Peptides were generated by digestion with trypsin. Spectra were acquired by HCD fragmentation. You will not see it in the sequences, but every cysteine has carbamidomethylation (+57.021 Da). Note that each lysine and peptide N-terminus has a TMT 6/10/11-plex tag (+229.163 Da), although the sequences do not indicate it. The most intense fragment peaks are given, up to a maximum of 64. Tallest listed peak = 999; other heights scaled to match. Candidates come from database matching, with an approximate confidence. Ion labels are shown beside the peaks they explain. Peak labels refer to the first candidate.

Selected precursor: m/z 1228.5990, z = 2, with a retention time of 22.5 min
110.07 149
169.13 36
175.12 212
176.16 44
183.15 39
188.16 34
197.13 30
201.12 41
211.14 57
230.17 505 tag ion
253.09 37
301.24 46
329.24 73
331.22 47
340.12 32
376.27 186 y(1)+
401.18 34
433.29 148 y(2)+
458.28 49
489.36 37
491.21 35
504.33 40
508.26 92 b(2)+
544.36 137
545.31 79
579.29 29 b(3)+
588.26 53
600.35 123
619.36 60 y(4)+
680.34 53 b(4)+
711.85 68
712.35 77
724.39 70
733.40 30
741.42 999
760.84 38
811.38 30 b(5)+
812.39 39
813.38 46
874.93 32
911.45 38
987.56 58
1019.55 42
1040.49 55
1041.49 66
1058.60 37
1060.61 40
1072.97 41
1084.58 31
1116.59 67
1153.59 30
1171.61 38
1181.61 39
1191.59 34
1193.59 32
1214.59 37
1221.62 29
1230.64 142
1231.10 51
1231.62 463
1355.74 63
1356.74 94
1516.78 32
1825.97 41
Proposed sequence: YDATMVEINPMVEDADGK
Match probability: 90%
Mods: only the fixed ones
Elemental formula: C100[13C]8H172N22[15N]2O36S2
Calculated mass: 2455.2017 Da
Bond coverage: 7 of 17
Stretches of unproven order: Y1-D2, V6-D14, A15-D16